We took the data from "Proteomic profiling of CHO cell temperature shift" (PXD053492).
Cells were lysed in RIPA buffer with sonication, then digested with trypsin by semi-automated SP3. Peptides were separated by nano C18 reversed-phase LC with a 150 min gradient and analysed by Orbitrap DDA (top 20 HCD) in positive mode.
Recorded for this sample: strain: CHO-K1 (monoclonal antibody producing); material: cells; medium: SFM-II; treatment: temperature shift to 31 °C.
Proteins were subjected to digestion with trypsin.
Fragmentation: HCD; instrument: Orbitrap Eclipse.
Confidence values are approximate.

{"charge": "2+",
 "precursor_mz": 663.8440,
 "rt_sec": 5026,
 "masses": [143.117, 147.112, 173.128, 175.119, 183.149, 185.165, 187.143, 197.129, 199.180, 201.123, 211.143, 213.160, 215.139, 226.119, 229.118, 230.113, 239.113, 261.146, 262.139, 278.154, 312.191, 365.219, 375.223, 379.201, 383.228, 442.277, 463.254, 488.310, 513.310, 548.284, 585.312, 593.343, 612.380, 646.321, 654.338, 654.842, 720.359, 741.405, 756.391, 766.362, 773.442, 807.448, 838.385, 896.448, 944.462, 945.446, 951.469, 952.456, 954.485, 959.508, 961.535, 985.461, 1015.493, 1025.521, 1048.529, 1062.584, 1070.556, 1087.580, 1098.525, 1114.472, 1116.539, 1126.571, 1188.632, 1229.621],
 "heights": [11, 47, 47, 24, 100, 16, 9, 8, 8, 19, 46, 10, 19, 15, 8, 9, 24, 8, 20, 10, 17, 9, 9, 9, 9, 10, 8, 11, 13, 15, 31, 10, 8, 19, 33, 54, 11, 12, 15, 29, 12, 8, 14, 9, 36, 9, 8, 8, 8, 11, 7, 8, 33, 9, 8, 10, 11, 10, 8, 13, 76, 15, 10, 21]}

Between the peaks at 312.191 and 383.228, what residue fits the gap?
The two peaks differ by 71.037; this matches alanine (A), residue mass 71.037.

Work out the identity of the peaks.
147.112,y1 +K
278.154,y2 +M
379.201,y3 +T
756.391,y6 +YTL
944.462,y8 +GM
1015.493,y9 +A
1116.539,y10 +T
1229.621,y11 +L
211.143,b2 +PL
312.191,b3 +T
383.228,b4 +A
1098.525,y10-H2O
365.219,b4-H2O
183.149,a2
654.842,parent-H2O 2+
187.143,int. LT-CO
197.129,int. LT-H2O
215.139,int. LT
230.113,int. TAG

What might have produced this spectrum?
  PLTAGMYTLTMK (secure)

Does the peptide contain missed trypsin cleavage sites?
No, none.

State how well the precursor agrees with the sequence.
Calculated m/z: 663.8434; error: +0.8 ppm.

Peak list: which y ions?
y1, y2, y3, y6, y8, y9, y10 and y11.

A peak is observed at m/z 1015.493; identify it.
The ion observed at m/z 1015.493 is y9. It represents the last 9 residues (AGMYTLTMK), charge 1+.